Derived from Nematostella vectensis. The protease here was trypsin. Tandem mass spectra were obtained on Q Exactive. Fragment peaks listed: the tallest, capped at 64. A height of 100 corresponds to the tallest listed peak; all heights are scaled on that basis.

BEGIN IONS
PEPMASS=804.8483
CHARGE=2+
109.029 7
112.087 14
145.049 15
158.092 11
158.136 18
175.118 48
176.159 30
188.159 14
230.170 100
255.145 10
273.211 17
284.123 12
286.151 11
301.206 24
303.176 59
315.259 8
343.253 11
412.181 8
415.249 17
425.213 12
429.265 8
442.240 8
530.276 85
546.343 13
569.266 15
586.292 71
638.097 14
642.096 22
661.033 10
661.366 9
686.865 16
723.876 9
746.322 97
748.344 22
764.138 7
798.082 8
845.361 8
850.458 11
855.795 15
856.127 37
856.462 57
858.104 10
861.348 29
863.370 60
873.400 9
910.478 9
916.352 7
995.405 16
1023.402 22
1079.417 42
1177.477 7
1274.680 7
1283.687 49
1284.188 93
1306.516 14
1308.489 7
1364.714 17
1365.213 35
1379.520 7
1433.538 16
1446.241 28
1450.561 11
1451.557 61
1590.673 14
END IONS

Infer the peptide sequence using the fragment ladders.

In neutral form, the 2+ precursor at m/z 804.8483 has a mass of 1607.682 Da.

From the C-terminus, the y series, with water plus one proton (19.018) as its origin:
y1 175.118: +156.100 = R
y2 303.176: +128.058 = Q
y? 586.292: +283.116 = a gap that fits P + W (order open)
y? 746.322: +160.030 = C(+57.02)
y? 861.348: +115.026 = D
y? 1079.417: +218.069 = a gap that fits A + M(+15.99), or M + S (order open)
y? 1308.489: +229.072 = a gap that fits D + N (order open)
Mass difference, last y ion to MH+: 300.20 = A with the terminal +229.16

Series: b; read from: N-terminus; start: a proton (1.007):
b1 301.206: +300.199 = A with the terminal +229.16
b2 415.249: +114.043 = N
b3 530.276: +115.027 = D
b? 748.344: +218.068 = a gap that fits A + M(+15.99), or M + S (order open)
b? 863.370: +115.026 = D
b? 1023.402: +160.032 = C(+57.02)
b? 1177.477: +154.075 = a gap that fits G + P (order open)
b? 1306.516: +129.039 = E
Between the last b ion and the whole peptide (MH+ - H2O): 284.16 = a gap that fits Q + R (order open)

Putting the steps together: [+229.1629]-AND{218.068}DC[+57.0215]{154.075}EQR. This is not a full sequence.

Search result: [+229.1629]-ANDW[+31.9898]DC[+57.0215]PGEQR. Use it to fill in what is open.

- W[+31.9898]: calculated 218.069, observed 218.068
- PG: calculated 154.074, observed 154.075
The peptide's calculated mass is 1607.684 Da.

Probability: 90%
Ion assignments: y_1 175.12 | y_2 303.18 | y_5 586.29 | y_6 746.32 | y_7 861.35 | y_8 1079.42 | y_10 1308.49 | b_1 301.21 | b_2 415.25 | b_3 530.28 | b_4 748.34 | b_5 863.37 | b_6 1023.40 | b_8 1177.48 | b_9 1306.52 | y_1-NH3 158.09 | y_2-NH3 286.15 | y_5-NH3 569.27 | b_5-H2O 845.36 | a_1 273.21 | a_6 995.41 | PGE internal 284.12 | PGEQ internal 412.18 | Imm-R-NH3 112.09 | whole tag 230.17